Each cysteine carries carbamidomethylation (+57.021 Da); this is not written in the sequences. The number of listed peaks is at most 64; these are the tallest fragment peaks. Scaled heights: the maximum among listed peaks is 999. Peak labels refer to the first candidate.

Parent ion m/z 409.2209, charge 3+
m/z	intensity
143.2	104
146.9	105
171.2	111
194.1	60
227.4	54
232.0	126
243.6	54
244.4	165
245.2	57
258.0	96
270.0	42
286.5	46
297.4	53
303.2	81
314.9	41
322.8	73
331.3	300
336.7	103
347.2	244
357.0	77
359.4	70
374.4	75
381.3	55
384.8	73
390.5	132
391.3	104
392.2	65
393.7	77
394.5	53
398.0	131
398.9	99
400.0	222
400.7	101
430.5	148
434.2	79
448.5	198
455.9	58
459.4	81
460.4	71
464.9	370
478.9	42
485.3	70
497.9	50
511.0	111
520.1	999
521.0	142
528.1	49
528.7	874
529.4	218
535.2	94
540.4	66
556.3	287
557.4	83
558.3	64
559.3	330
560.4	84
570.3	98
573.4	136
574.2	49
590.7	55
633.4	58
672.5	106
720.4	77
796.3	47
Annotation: 485.3 -> y5+, 570.3 -> y11++, 430.5 -> b4+, 497.9 -> b10++, 303.2 -> a3+, 331.3 -> y3+ or b3+, 448.5 -> y9++ or b9++
Peptide matches: {"SSRVSHSPGVGR": 0.65, "anything else": 0.35}
Observed mass: 1224.641 Da

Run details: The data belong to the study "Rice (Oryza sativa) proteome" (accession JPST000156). The sample was sourced from Oryza sativa. Recorded for this sample: material: undifferentiated cultured cells; extract: tryptic digest; fraction: IEF fraction 5. Enzyme: trypsin. What were the spectra measured on? LTQ Orbitrap. MS2 resolution: low (0.5 m/z tolerance).